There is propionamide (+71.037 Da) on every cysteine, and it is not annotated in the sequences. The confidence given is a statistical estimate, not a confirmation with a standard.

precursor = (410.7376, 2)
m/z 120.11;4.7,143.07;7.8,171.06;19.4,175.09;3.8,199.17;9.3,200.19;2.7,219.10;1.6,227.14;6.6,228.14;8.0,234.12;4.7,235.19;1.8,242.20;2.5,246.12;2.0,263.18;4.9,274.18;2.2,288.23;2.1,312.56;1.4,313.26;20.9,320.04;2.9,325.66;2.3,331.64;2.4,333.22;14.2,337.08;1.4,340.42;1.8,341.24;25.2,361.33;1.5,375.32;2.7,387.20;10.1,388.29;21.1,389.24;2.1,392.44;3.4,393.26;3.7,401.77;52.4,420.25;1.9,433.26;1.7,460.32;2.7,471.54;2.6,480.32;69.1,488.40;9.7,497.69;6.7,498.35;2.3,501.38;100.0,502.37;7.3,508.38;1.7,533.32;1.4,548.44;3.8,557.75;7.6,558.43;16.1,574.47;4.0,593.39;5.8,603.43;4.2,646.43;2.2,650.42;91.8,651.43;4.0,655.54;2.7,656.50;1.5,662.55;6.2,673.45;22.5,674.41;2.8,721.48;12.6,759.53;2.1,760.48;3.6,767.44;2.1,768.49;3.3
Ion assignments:
y1 175.09
y3 333.22
y4 480.32
y5 593.39
y6 650.42
y7 721.48
b2 171.06
b4 341.24
b5 488.40
b7 646.43
a2 143.07
a4 313.26
a5 460.32
precursor-H2O++ 401.77
imm(F) 120.11
y6 iso1 651.43
Best hit: VAGLFSAR
Probability correct: 99%
Other contenders: none found
Modifications: none
Molecular formula: C37H61N11O10
Precursor mass error: +0.4 ppm
Backbone bonds with an ion: 6 of 7
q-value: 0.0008
Measured neutral mass: 819.461 Da
Order taken from the database: S6-A7

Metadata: Recorded for this sample: run type: fraction series; organism: Methanosaeta and Candidatus Velamenicoccus archaeovorus (enrichment culture); material: cells; medium: methanogenic medium with limonene as carbon source; extract: 10 000 S pellet (10kS cells); fraction: gel slice 10. Proteins were proteolysed with trypsin. The mass spectrometer used was LTQ Orbitrap Velos, with CID as the fragmentation method. Fragment tolerance: 0.5 m/z.